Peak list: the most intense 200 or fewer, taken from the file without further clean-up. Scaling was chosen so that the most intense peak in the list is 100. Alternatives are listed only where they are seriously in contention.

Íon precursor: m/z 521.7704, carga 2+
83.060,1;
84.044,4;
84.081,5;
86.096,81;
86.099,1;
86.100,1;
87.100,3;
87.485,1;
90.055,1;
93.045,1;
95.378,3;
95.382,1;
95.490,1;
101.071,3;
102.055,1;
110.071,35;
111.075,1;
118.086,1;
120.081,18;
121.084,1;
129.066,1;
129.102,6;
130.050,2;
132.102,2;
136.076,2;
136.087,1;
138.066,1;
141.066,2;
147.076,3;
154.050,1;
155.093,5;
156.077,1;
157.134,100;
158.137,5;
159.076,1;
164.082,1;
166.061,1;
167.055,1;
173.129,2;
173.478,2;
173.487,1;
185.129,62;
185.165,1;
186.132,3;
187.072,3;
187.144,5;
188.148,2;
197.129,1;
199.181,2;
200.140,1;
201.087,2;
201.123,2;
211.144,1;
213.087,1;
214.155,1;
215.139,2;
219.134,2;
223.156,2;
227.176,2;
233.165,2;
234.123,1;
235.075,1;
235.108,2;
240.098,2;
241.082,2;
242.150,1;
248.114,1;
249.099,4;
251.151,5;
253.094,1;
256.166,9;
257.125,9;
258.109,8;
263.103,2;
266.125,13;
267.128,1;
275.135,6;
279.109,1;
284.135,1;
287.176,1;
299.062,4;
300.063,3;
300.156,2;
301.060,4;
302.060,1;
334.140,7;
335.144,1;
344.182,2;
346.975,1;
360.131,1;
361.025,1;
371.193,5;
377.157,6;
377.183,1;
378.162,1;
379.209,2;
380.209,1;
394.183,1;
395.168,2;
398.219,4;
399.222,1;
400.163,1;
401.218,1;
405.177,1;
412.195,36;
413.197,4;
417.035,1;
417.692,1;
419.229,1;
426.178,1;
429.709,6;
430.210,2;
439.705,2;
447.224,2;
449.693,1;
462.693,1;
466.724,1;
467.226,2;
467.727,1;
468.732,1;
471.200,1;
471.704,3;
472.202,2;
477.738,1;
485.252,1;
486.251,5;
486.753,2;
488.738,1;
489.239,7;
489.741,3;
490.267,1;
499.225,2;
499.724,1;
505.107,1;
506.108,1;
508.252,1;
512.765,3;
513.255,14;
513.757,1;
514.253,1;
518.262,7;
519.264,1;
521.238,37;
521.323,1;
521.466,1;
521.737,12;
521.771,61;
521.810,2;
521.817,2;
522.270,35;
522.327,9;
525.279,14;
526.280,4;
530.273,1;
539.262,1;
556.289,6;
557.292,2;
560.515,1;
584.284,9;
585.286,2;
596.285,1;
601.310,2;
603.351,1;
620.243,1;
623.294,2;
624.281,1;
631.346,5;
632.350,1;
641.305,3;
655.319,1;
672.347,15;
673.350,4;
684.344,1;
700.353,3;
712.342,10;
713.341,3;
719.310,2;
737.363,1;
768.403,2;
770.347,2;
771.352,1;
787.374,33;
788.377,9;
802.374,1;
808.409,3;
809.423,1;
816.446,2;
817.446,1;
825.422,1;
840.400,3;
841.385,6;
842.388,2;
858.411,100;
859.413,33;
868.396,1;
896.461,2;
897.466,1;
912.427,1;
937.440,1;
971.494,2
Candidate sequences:
#1 ALADFIHQQ (99%)
PTMs: none
Formula: C47H71N13O14
Intensity explained: 75%
Bond coverage: 8 of 8
From protein: Exosome complex component 10 (EXOSC10, Q01780)
Taxon: Homo sapiens
Stretches of unproven order: none
Identified fragments: 84.044 imm Q-NH3, 86.096 imm L/I, 87.100 imm L/I isotope, 101.071 imm Q, 110.071 imm H, 111.075 imm H isotope, 120.081 imm F, 121.084 imm F isotope, 129.066 y1-H2O, 130.050 y1-NH3, 147.076 y1, 157.134 a2, 158.137 a2 isotope, 159.076 AD-CO internal, 185.129 b2, 186.132 b2 isotope, 187.072 AD internal, 223.156 IH-CO internal, 235.108 DF-CO internal, 251.151 IH internal, 256.166 b3, 257.125 y2-H2O, 258.109 y2-NH3, 263.103 DF internal, 266.125 HQ internal, 267.128 HQ internal isotope, 275.135 y2, 300.156 LAD internal, 334.140 ADF internal, 335.144 ADF internal isotope, 371.193 b4, 379.209 IHQ internal, 380.209 IHQ internal isotope, 394.183 y3-H2O, 395.168 y3-NH3, 398.219 FIH internal, 399.222 FIH internal isotope, 412.195 y3, 413.197 y3 isotope, 429.709 y7++, 430.210 y7++ isotope, 447.224 LADF internal, 477.738 y8-NH3++, 486.251 y8++, 486.753 y8++ isotope, 490.267 a5, 508.252 y4-NH3, 512.765 parent-H2O++, 513.255 parent-NH3++, 513.757 parent-NH3++ isotope, 514.253 parent-NH3++ 2nd isotope, 518.262 b5, 519.264 b5 isotope, 521.771 parent++, 522.270 parent++ isotope, 525.279 y4, 526.280 FIHQ internal, 603.351 a6, 631.346 b6, 632.350 b6 isotope, 655.319 y5-NH3, 672.347 y5, 673.350 y5 isotope, 768.403 b7, 770.347 y6-NH3, 771.352 y6-NH3 isotope, 787.374 y6, 788.377 y6 isotope, 840.400 y7-H2O, 841.385 y7-NH3, 842.388 y7-NH3 isotope, 858.411 y7, 859.413 y7 isotope, 896.461 b8, 897.466 b8 isotope, 971.494 y8

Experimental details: Derived from Homo sapiens. Sample conditions: run type: fraction series; strain: SK-N-MC expressing HLA-A*02:01; material: cells; health: Ewing sarcoma; treatment: interferon gamma; dose: 100 IU/mL; time: 24 h; extract: HLA class I peptides (bb7.2 immunoprecipitation); fraction: 9. The experiment did not involve protease digestion of the sample. The mass spectrometer used was Orbitrap Fusion, with HCD as the fragmentation method.